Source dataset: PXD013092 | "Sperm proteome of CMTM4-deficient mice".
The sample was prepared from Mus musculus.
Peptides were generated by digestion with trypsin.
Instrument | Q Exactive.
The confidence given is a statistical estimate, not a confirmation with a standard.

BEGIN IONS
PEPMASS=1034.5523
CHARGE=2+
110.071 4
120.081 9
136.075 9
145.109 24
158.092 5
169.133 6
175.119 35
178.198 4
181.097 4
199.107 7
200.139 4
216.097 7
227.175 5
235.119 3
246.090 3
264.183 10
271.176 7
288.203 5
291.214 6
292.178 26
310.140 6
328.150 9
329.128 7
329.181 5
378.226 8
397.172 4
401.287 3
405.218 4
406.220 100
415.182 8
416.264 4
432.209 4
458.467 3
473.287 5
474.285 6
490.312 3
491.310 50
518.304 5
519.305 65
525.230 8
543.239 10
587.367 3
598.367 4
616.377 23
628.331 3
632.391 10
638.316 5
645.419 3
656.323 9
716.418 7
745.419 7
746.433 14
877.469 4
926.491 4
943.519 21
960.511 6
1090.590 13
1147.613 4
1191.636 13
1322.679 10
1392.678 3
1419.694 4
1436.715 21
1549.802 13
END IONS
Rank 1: [+144.1021]-FNIINMTFPTESQIIR
Est. probability: 99%
PTMs: an iTRAQ 4-plex tag on the N-terminus | Elemental formula: C91[13C]3H150N23[15N]O26S | Monoisotopic mass: 2067.0945 Da | Bonds covered: 13 of 15 | Source protein: Dynein axonemal heavy chain 2 (Dnah2, P0C6F1) | Observed mass: 2067.090 Da | Residues whose order the peaks leave open: P9-T10, S12-Q13
What each peak is: 406.220 = b_2, 519.305 = b_3, 491.310 = a_3, 175.119 = y_1, 292.178 = b_1, 145.109 = intact tag, 616.377 = y_5, 1436.715 = y_12, 943.519 = y_8, 746.433 = b_5, 1549.802 = y_13, 1090.590 = y_9, 1191.636 = y_10, 543.239 = PTESQ internal, 264.183 = a_1, 1322.679 = y_11, 632.391 = b_4, 120.081 = imm F, 656.323 = PTESQI internal, 328.150 = PTE internal, 415.182 = PTES internal, 378.226 = a_2, 745.419 = y_6, 216.097 = SQ internal, 271.176 = y_2-NH3, 199.107 = PT internal, 960.511 = b_7-H2O, 310.140 = PTE-H2O internal, 288.203 = y_2, 227.175 = II internal, 329.181 = SQI internal, 158.092 = y_1-NH3, 1419.694 = y_12-NH3, 877.469 = b_6, 181.097 = PT-H2O internal, 926.491 = y_8-NH3, 598.367 = y_5-H2O, 401.287 = y_3, 246.090 = NM internal